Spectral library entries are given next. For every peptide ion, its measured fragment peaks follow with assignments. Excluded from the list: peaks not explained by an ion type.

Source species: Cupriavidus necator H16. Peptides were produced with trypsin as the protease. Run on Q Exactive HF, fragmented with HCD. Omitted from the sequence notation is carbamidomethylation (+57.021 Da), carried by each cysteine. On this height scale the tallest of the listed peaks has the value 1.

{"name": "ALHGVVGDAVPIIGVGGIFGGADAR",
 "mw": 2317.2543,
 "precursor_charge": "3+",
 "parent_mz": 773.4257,
 "mz": [175.119,183.149,211.144,246.156,268.166,322.188,324.228,361.184,381.250,410.719,460.253,478.277,480.319,489.242,508.780,546.263,565.322,577.346,650.376,693.331,700.389,749.395,806.416,820.431,863.437,891.506,901.493,919.499,920.465,1019.527,1076.550,1129.637,1189.635,1242.715,1299.747,1302.716,1399.771],
 "intensity": [0.066,0.276,0.247,0.339,0.029,0.043,0.097,0.034,0.152,0.028,0.067,0.107,0.034,0.065,0.137,0.268,0.069,0.110,0.054,0.469,0.071,0.074,0.114,0.386,0.322,0.063,0.031,1.000,0.653,0.120,0.474,0.216,0.177,0.043,0.070,0.032,0.101],
 "ion": ["y1","PI-28 internal","PI internal","y2","AVP internal","b3","PII internal","y3","AVPI internal","b9^2","b10^2","b5","PIIGV internal","y5","b11^2","y6","b12^2","b6","b14^2","y7","y15^2","b8","y8","b9","y9","a10","b10-18","b10","y10","y11","y12","b12","y13","b13","b14","y14","y15"]}
Assignment confidence: near certain

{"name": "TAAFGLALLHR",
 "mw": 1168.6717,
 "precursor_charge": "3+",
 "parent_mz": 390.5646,
 "mz": [86.097,110.072,115.087,120.081,143.081,143.118,145.097,155.082,157.134,171.113,173.092,175.119,185.129,191.118,205.098,219.113,242.150,244.129,269.677,276.134,295.152,305.195,312.178,318.181,347.173,361.738,425.262,430.208,463.783,499.302,538.347,609.383,722.469,779.489,926.559],
 "intensity": [0.610,0.050,0.066,0.708,0.034,0.124,1.000,0.027,0.050,0.072,0.483,0.239,0.042,0.370,0.063,0.134,0.069,0.073,0.031,0.242,0.045,0.071,0.179,0.059,0.027,0.045,0.321,0.035,0.122,0.055,0.305,0.540,0.089,0.479,0.042],
 "ion": ["immonium L/I","immonium H","AA-28 internal","immonium F","AA internal","GL-28 internal","a2","b2-18","LA-28 internal","GL internal","b2","y1","LA internal","AF-28 internal","FG internal","AF internal","GLA internal","b3","y4^2","AFG internal","y2-17","y5^2","y2","FGL internal","AAFG internal","y6^2","y3","b5-18","y8^2","y9^2","y4","y5","y6","y7","y8"]}
Assignment confidence: near certain

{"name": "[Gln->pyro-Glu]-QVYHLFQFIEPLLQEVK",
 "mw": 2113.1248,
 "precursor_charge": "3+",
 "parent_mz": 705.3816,
 "mz": [147.113,183.149,211.144,215.139,233.165,242.150,243.134,246.181,258.108,261.160,276.134,324.227,357.177,357.213,371.192,375.223,386.194,390.203,413.755,450.224,452.286,470.263,483.235,485.272,486.254,503.282,511.230,523.759,526.279,581.329,596.319,616.367,624.314,680.398,729.450,743.388,771.382,826.503,871.445,899.441,937.535,955.545,1018.513,1029.488,1046.510,1068.630,1142.568,1159.593,1215.697,1288.636],
 "intensity": [0.058,0.116,0.090,0.037,0.097,0.035,0.060,0.081,0.041,0.051,0.023,0.038,0.039,0.042,0.051,0.057,0.026,0.021,0.288,0.076,0.062,0.024,0.066,0.051,0.050,0.135,0.237,0.057,0.018,0.147,0.064,0.248,0.338,0.091,0.138,0.032,0.354,1.000,0.051,0.849,0.165,0.329,0.124,0.028,0.716,0.074,0.017,0.122,0.029,0.117],
 "ion": ["y1","PL-28 internal","PL internal","IE-28 internal","LF-28 internal","LQ internal","IE internal","y2","QE internal","LF internal","FQ internal","PLL internal","QEV internal","y3-18","LQE internal","y3","b6^2","FIE internal","y7^2","b7^2","PLLQ internal","LQEV internal","a4","y4-18","y4-17","y4","b4","b8^2","HLFQ internal","PLLQE internal","a5","y5","b5","PLLQEV internal","y6","a6","b6","y7","a7","b7","y8-18","y8","a8","b8-17","b8","y9","b9-17","b9","y10","b10"]}
Assignment confidence: near certain

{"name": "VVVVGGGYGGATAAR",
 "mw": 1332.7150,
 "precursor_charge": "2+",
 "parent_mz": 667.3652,
 "mz": [136.076,171.149,175.119,199.144,214.119,256.166,298.213,313.187,355.234,369.286,397.282,403.199,418.241,518.763,546.300,568.293,603.321,766.385,823.406,880.428,937.449,1036.518,1135.586],
 "intensity": [0.160,0.571,0.057,0.918,0.029,0.060,0.520,0.028,0.077,0.037,0.030,0.027,0.031,0.042,0.048,0.021,0.224,0.081,0.141,0.270,1.000,0.432,0.169],
 "ion": ["immonium Y","a2","y1","b2","VGG internal","VVG internal","b3","VVGG internal","VVVG internal","a4","b4","y9-18^2","y4","y12^2","y6","y13^2","y7","y8","y9","y10","y11","y12","y13"]}
Assignment confidence: near certain

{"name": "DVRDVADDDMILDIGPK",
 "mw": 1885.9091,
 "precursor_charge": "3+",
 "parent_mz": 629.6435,
 "mz": [147.113,155.081,187.072,187.108,203.066,215.103,226.155,231.061,244.166,301.187,302.098,342.202,346.088,371.203,378.237,386.184,414.271,417.125,443.699,486.230,501.212,529.298,585.299,642.382,656.336,755.466,771.363,886.391,886.506,983.404,1001.418,1001.527,1104.463,1114.448,1116.562,1132.458,1245.541],
 "intensity": [0.036,0.021,0.034,0.076,0.021,0.031,0.037,0.073,0.172,0.282,0.027,0.033,0.075,0.025,0.020,0.028,0.356,0.027,0.027,0.041,0.038,0.269,0.133,1.000,0.176,0.540,0.162,0.181,0.123,0.043,0.942,0.055,0.025,0.030,0.018,0.486,0.039],
 "ion": ["y1","GP internal","AD internal","a2","DD-28 internal","b2","y2-18","DD internal","y2","y3","ADD internal","ILD internal","DDD internal","b3","y7^2","b7^2","y4","ADDD internal","b8^2","b4","b9^2","y5","b5","y6","b6","y7","b7","b8","y8","b9-18","b9","y9","a10","b10-18","y10","b10","b11"]}
Assignment confidence: near certain

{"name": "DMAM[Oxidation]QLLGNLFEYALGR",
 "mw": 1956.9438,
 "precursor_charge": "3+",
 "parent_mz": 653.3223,
 "mz": [136.076,158.092,171.113,172.072,175.119,200.140,215.114,219.080,228.134,232.140,233.165,247.075,249.124,261.159,276.101,277.118,285.156,318.112,328.198,345.224,347.138,389.185,398.241,416.262,460.222,465.147,579.325,593.206,642.290,678.294,689.260,690.358,706.290,708.367,755.379,802.353,819.370,855.436,876.395,926.441,968.519,973.416,990.439,1039.523,1082.560,1086.506,1103.523,1122.565,1123.561,1139.584,1252.667],
 "intensity": [0.159,0.033,0.026,0.112,0.115,0.049,0.034,0.271,0.029,0.208,0.054,0.122,0.093,0.029,0.073,0.136,0.118,0.110,0.036,0.211,0.079,0.043,0.037,0.361,0.047,0.093,0.797,0.124,0.036,0.035,0.043,0.115,0.308,1.000,0.032,0.026,0.126,0.962,0.065,0.028,0.094,0.051,0.125,0.039,0.030,0.026,0.139,0.032,0.034,0.152,0.034],
 "ion": ["immonium Y","y1-17","LG internal","GN internal","y1","NL-28 internal","y2-17","a2","NL internal","y2","LF-28 internal","b2","FE-28 internal","LF internal","M[Oxidation]Q internal","FE internal","LGN internal","b3","y3-17","y3","AM[Oxidation]Q internal","M[Oxidation]QL internal","LLGN internal","y4","AM[Oxidation]QL internal","b4","y5","b5","b6-64","a6","b6-17","y6-18","b6","y6","b7-64","b7-17","b7","y7","b8","b9-64","y8","b9-17","b9","b10-64","y9","b10-17","b10","y10-17","y10-17+i","y10","y11"]}
Assignment confidence: near certain